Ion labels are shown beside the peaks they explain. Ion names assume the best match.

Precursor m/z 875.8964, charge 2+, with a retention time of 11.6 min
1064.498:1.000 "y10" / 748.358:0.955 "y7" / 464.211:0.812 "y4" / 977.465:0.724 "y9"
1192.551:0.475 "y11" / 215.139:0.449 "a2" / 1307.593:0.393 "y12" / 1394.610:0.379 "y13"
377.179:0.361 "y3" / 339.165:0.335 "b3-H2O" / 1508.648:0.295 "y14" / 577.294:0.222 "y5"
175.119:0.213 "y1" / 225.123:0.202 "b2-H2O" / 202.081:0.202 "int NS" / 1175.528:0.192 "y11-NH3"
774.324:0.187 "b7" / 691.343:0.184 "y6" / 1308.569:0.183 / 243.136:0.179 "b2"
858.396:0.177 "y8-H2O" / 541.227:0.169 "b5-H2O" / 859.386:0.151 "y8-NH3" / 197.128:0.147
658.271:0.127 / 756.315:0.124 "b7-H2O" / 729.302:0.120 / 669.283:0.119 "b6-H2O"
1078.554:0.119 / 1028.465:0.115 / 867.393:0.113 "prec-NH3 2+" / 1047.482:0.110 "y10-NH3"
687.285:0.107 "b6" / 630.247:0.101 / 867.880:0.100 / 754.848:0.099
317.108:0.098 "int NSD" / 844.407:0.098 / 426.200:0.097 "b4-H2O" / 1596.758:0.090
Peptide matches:
1. EINSDQSTQGNISSDR, probability 99%
Mods: none
Chemical formula: C67H111N23O32
Monoisotopic mass: 1749.7765 Da
Precursor error: +1.0 ppm
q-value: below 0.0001
Residues the ladder does not order: E1-I2, T8-Q9, S14-D15

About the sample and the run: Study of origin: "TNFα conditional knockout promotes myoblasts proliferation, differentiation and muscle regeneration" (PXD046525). The sample analysed here came from Mus musculus. Proteins were cut into peptides with trypsin. Instrument and fragmentation method: Orbitrap Exploris 480, HCD.